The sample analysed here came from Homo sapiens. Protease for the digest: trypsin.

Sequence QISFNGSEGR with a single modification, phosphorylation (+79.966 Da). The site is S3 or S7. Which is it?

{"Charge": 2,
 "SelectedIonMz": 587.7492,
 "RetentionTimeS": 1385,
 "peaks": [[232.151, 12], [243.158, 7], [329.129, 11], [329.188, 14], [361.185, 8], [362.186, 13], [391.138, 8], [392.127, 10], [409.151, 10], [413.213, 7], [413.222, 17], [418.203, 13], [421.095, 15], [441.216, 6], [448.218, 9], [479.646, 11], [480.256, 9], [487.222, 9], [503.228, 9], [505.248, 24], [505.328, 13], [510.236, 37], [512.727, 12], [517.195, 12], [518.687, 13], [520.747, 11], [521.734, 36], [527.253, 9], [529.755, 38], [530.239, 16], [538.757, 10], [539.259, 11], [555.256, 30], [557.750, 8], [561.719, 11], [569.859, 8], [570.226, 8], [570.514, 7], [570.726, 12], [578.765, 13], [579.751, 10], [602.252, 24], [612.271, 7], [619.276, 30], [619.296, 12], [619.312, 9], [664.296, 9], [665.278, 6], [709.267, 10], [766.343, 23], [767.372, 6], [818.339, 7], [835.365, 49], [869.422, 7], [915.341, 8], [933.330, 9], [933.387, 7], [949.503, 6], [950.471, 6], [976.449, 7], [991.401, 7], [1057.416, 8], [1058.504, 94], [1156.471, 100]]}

The modification resides on S3; written in full, QIS(ph)FNGSEGR. A fit to b3 at 409.151, y6 at 619.276 and y7 at 766.343 is obtained with S3 and not with S7.

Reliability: 99%
Ions assigned: 835.37 y8-H3PO4, 619.28 y6, 602.25 y6-NH3, 766.34 y7, 539.26 precursor-H3PO4 2+ isotope, 538.76 precursor-H3PO4 2+, 392.13 b3-NH3, 409.15 b3, 709.27 b6-H2O, 933.33 y8, 487.22 y5-H2O, 448.22 y4, 361.19 y3, 391.14 b3-H2O, 915.34 y8-H2O